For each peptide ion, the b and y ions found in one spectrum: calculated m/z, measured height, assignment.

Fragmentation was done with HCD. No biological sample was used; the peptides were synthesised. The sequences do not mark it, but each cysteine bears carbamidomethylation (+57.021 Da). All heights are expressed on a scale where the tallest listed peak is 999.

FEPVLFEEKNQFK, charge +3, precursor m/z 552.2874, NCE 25
147.1128 10 y1
277.1183 200 b2
535.2693 20 y8^2
536.2827 10 y4
591.8113 80 y9^2
641.3455 30 y10^2
689.8719 999 y11^2
754.3932 30 y12^2
922.4629 10 y7
1069.5312 20 y8
1182.6154 20 y9

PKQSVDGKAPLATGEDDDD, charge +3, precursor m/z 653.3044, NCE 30
134.0448 999 y1
226.1550 420 b2
249.0717 829 y2
328.1741 50 b6^2
354.2136 230 b3
364.0987 120 y3
420.7323 150 b8^2
441.2456 60 b4
456.2509 190 b9^2
479.1256 90 y4
504.7773 100 b10^2
540.3140 120 b5
561.3193 410 b11^2
596.8379 559 b12^2
647.3617 420 b13^2
655.3409 320 b6
665.1897 70 y6
675.8724 190 b14^2
740.3937 330 b15^2
766.2374 130 y7
797.9072 240 b16^2
837.2745 70 y8
840.4574 120 b8
855.4207 450 b17^2
911.4945 190 b9
912.9341 340 b18^2
1121.6313 80 b11
1192.6685 100 b12

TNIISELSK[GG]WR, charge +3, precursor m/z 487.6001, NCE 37
175.1190 210 y1
216.0979 709 b2
329.1819 200 b3
345.6877 20 y4^2
361.1983 400 y2
402.2298 50 y5^2
442.2660 30 b4
529.2980 30 b5
603.3362 300 y3
690.3682 999 y4
803.4523 450 y5
932.4948 170 y6
1019.5269 699 y7
1132.6110 110 y8

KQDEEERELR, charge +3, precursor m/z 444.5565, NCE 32
175.1190 200 y1
287.1770 80 y4^2
288.2030 100 y2
351.6983 280 y5^2
372.1878 10 b3
416.2196 100 y6^2
417.2456 50 y3
480.7409 350 y7^2
538.2543 559 y8^2
602.2836 999 y9^2
702.3893 10 y5